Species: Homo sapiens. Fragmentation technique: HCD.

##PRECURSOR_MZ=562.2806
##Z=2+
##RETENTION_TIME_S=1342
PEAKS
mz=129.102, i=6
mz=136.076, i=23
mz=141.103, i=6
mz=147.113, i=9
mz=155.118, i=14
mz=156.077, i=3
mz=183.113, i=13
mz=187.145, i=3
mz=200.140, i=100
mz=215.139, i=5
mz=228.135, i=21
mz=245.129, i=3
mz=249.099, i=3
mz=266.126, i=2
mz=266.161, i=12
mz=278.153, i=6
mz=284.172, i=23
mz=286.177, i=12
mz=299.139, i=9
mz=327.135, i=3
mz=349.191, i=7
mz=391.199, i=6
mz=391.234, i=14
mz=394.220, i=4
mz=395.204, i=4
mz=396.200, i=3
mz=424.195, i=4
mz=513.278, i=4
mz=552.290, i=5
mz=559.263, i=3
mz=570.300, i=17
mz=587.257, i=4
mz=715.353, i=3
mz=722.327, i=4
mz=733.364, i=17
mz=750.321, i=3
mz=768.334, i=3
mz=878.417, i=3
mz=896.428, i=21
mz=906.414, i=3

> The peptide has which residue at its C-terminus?
K (lysine).

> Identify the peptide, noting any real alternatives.
* NIYYGTQHK (99%)

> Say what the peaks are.
147.11 y1 +K, 284.17 y2 +H, 513.28 y4 +TQ, 570.30 y5 +G, 733.36 y6 +Y, 896.43 y7 +Y, 228.14 b2 +NI, 391.20 b3 +Y, 129.10 y1-18, 266.16 y2-18, 394.22 y3-18, 395.20 y3-17, 552.29 y5-18, 715.35 y6-18, 878.42 y7-18, 200.14 a2, 266.13 internal QH, 299.14 internal YY-28, 327.14 internal YY, 424.20 internal GTQH, 136.08 imm(Y)